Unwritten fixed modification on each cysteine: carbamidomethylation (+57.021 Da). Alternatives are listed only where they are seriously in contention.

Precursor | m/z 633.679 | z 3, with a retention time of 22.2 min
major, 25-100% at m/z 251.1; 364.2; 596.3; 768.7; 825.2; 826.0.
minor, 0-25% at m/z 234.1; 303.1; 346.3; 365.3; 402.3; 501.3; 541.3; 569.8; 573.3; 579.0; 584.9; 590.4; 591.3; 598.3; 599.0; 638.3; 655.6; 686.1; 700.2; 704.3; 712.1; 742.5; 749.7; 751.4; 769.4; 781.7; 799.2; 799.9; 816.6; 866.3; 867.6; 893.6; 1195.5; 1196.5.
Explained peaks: y2 = 303.1, y3 = 402.3, y4 = 501.3, y5 = 638.3, y6 = 751.4, y7 = 866.3, y9++ = 541.3, y10++ = 569.8, y11 = 1195.5, y11++ = 598.3, y13++ = 712.1, y14++ = 768.7, y15++ = 825.2, y16++ = 893.6, y16+++ = 596.3, b2 = 251.1, b3 = 364.2, b6 = 704.3, b13++ = 700.2, b14++ = 749.7, b15++ = 799.2, b16++ = 867.6, b16+++ = 579.0, b2-NH3 = 234.1, b3-H2O = 346.3, b5-H2O = 573.3, b3 isotope = 365.3, y11 isotope = 1196.5
Leading candidate: LHLLNIGGSQDIHVVHF
Conf.: 99%
Chemical formula: C87H135N25O23
Bond coverage: 14 of 16
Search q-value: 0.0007
Measured neutral mass: 1898.015 Da
Stretches of unproven order: N5-I6, S9-Q10

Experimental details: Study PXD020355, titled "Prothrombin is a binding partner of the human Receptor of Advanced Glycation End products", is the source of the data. Sample organism: Homo sapiens. Pull-down from human plasma with the RAGE ectodomain, SDS-PAGE, in-gel reduction/alkylation, sequential trypsin then chymotrypsin digestion; nanoLC on a C18 PepMap column, LTQ-Orbitrap XL, positive ESI, DDA with top-9 CID. Sample conditions: material: plasma; extract: pull-down eluate, SDS-PAGE gel band, trypsin and chymotrypsin in-gel digest; fraction: gel spot 60. Digestion was done with trypsin. MS/MS fragmentation: CID. The fragment scans are low resolution (about ±0.5 m/z).